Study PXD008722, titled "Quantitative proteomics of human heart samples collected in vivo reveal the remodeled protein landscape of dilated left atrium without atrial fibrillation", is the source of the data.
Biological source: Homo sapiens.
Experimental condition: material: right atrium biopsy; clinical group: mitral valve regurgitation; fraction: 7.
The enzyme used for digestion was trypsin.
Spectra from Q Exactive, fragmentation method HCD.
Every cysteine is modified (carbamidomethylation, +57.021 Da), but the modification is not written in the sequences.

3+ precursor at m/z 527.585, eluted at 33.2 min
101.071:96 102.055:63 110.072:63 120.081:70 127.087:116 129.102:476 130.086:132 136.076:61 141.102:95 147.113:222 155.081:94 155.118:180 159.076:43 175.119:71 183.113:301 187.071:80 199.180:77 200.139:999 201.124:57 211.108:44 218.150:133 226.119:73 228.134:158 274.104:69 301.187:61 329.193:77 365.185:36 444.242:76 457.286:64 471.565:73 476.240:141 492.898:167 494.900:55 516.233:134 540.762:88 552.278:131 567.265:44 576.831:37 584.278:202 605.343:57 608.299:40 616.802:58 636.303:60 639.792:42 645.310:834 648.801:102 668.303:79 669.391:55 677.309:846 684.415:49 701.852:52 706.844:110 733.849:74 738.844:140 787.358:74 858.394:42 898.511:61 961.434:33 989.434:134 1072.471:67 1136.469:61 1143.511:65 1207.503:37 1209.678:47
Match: NLGESEIRDAMM[Oxidation]AK
Probability: 0.70
Competing matches: NLGESEIRDAM[Oxidation]MAK (0.30)
The fragments leave the site open.
Protein match: 26S proteasome non-ATPase regulatory subunit 6 (PSMD6, Q15008)
Position in protein: 94-107
Observed mass: 1579.733 Da
Ions assigned for the first candidate:
101.071 96 ?
102.055 63 imm E
110.072 63 ?
120.081 70 ?
127.087 116 ?
129.102 476 y1-H2O
130.086 132 y1-NH3
136.076 61 ?
141.102 95 ?
147.113 222 y1
155.081 94 ?
155.118 180 ?
159.076 43 internal GE-CO
175.119 71 ?
183.113 301 ?
187.071 80 internal GE
199.180 77 ?
200.139 999 a2
201.124 57 y2-NH3
211.108 44 b2-NH3
218.150 133 y2
226.119 73 ?
228.134 158 b2
274.104 69 internal GES
301.187 61 y3-CH4SO
329.193 77 ?
365.185 36 y3
444.242 76 y8-CH4SO^2+
457.286 64 ?
471.565 73 ?
476.240 141 y8^2+
492.898 167 ?
494.900 55 ?
516.233 134 ?
540.762 88 y9^2+
552.278 131 y10-CH4SO^2+
567.265 44 y5
576.831 37 ?
584.278 202 y10^2+
605.343 57 ?
608.299 40 ?
616.802 58 y11-CH4SO^2+
636.303 60 ?
639.792 42 y11-H2O^2+
645.310 834 y12-CH4SO^2+
648.801 102 y11^2+
668.303 79 y12-H2O^2+
669.391 55 ?
677.309 846 y12^2+
684.415 49 ?
701.852 52 y13-CH4SO^2+
706.844 110 ?
733.849 74 y13^2+
738.844 140 ?
787.358 74 ?
858.394 42 ?
898.511 61 ?
961.434 33 ?
989.434 134 ?
1072.471 67 ?
1136.469 61 ?
1143.511 65 ?
1207.503 37 ?
1209.678 47 ?